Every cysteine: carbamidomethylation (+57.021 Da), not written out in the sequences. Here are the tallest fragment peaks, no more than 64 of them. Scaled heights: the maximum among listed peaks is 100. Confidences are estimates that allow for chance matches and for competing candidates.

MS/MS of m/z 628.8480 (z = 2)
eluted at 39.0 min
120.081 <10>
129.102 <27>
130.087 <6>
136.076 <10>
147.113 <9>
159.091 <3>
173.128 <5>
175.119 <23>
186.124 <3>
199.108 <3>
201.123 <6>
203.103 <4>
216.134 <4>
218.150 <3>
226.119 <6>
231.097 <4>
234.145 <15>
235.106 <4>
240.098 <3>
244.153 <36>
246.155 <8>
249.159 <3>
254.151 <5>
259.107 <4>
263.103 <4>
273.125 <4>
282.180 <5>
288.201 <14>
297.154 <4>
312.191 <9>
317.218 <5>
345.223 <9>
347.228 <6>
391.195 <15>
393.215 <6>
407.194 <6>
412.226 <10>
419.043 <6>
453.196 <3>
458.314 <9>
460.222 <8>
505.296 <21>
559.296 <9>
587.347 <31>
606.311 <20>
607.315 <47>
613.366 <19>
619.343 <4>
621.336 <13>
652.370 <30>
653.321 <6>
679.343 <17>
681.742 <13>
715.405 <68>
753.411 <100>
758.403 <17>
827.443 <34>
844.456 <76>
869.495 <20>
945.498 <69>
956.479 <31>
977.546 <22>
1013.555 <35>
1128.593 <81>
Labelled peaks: 147.113 (y1), 234.145 (y2), 347.228 (y3), 505.296 (y5), 652.370 (y6), 753.411 (y7), 1013.555 (y9), 1128.593 (y10), 391.195 (b3), 129.102 (y1-H2O), 130.087 (y1-NH3), 226.119 (b2-H2O), 216.134 (a2), 407.194 (TFGT internal), 120.081 (Imm-F)
Interpretation: KDFITFGTLSK
Certainty: confident, 99%
PTMs: none
Error: +0.2 ppm
Matched intensity: 33%
Cleavages seen: 9 of 10
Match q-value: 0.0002
From protein: Small ribosomal subunit protein uS3c (rps3, Q08365)
Position in protein: 381-391
Observed mass: 1255.681 Da
Stretches of unproven order: G7-T8

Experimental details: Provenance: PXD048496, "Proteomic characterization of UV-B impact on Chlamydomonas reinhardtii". Species: Chlamydomonas reinhardtii. Sample details: material: cells, membrane-enriched pellet; treatment: UV-B; time: 16 h; medium: High Salt Medium. Enzyme used for proteolysis: trypsin. The instrument was Q Exactive HF.